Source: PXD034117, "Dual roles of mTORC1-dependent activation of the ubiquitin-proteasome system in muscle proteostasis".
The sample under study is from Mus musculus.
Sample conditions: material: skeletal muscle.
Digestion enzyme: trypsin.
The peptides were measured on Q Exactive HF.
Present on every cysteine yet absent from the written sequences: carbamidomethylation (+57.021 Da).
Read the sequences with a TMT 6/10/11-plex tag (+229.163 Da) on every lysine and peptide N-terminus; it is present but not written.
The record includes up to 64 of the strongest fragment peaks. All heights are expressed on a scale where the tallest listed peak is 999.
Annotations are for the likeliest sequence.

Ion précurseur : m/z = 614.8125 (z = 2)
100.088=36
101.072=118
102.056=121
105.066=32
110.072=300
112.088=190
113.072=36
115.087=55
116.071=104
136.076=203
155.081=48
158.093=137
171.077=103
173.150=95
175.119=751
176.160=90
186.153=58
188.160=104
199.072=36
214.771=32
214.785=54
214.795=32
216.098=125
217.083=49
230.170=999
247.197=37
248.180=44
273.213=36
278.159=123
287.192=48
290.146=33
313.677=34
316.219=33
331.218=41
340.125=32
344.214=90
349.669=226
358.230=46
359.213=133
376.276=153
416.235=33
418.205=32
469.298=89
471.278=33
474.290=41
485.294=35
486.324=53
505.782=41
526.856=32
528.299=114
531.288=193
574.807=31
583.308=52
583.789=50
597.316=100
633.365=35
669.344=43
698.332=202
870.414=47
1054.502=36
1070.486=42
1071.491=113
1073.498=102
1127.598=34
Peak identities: whole tag (230.170); y1 (175.119); H immonium (110.072); b4++ (349.669); b4 (698.332); y4 (531.288); R-NH3 immonium (112.088); y1-NH3 (158.093); b1 (359.213); E immonium (102.056); Q immonium (101.072); b3 (583.308); y7 (870.414); a1 (331.218); b7 (1054.502); y2 (290.146); y3 (418.205); int SHD (340.125)
Proposed sequence: ESHDLQDR
Conf.: near certain
Mods: only the fixed ones
Explained intensity: 55%
Bond coverage: 6 of 7
From protein: Nesprin-1 (Syne1, Q6ZWR6)
Taxon: Mus musculus
Precursor neutral mass: 1227.610 Da
Stretches of unproven order: S2-H3